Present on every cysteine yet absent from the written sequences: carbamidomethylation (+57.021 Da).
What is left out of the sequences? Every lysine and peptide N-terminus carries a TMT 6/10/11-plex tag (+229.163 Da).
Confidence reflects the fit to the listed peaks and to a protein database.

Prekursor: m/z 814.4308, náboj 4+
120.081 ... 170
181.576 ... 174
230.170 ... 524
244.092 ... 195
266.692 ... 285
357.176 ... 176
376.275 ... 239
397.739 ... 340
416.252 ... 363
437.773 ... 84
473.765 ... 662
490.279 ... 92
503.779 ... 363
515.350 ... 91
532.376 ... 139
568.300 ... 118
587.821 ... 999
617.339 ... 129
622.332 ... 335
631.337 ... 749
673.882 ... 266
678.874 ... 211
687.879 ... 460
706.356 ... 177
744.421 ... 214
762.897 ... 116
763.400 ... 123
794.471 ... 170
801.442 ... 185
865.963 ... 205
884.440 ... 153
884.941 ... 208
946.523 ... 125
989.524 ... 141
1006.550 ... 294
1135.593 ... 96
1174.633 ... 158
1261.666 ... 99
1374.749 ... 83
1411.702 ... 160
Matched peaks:
376.275: y(1)
532.376: y(2)
266.692: y(2)++
794.471: y(4)
397.739: y(4)++
1006.550: y(6)
503.779: y(6)++
1135.593: y(7)
568.300: y(7)++
1411.702: y(9)
706.356: y(9)++
762.897: y(10)++
884.440: y(12)++
416.252: b(3)++
946.523: b(4)
473.765: b(4)++
1174.633: b(6)
587.821: b(6)++
1261.666: b(7)
631.337: b(7)++
1374.749: b(8)
687.879: b(8)++
744.421: b(9)++
801.442: b(10)++
865.963: b(11)++
515.350: y(2)-NH3
989.524: y(6)-NH3
622.332: b(7)-H2O++
678.874: b(8)-H2O++
244.092: internal-NE
357.176: internal-INE
120.081: F immonium
230.170: tag ion
763.400: y(10)++ M+1
884.941: y(12)++ M+1
Peptide: KEDDLDSLINEIFEEPDFDRK, probability 99%
Mods: only the fixed ones; Monoisotopic mass: 3253.6963 Da; Error: -0.7 ppm; Matched intensity: 92%; From protein: Cilia- and flagella-associated protein 418 (Cfap418, Q3UJP5); Protein positions: 60-80; Taxon: Mus musculus; Measured neutral mass: 3253.694 Da; Order taken from the database: K1-D3, L5-D6, F13-E14, P16-D17, F18-D19

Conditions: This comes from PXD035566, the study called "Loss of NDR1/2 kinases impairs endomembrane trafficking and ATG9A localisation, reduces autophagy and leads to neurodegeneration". The sample under study is from Mus musculus. The study asks how loss of the kinases NDR1 and NDR2 in neurons affects brain proteostasis, endocytosis and autophagy. Hippocampi from five neuron-specific Ndr1/2 double knockout mice and five control littermates at postnatal day 20 were TMT 10-plex labelled and analysed for total proteome and phosphoproteome. Only two runs are deposited: one high-pH fraction of the total proteome acquired with two fragmentation methods. Sample conditions: strain: C57BL/6J background; material: hippocampus; time: postnatal day 20; extract: total proteome (phospho-enrichment flow-through), high-pH reversed-phase fraction; tmt mix: 5 control and 5 Ndr1/2 double knockout hippocampi; fraction: high-pH fraction 4. Digestion of the proteins employed trypsin. Tandem mass spectra were obtained on Orbitrap Eclipse by means of HCD fragmentation.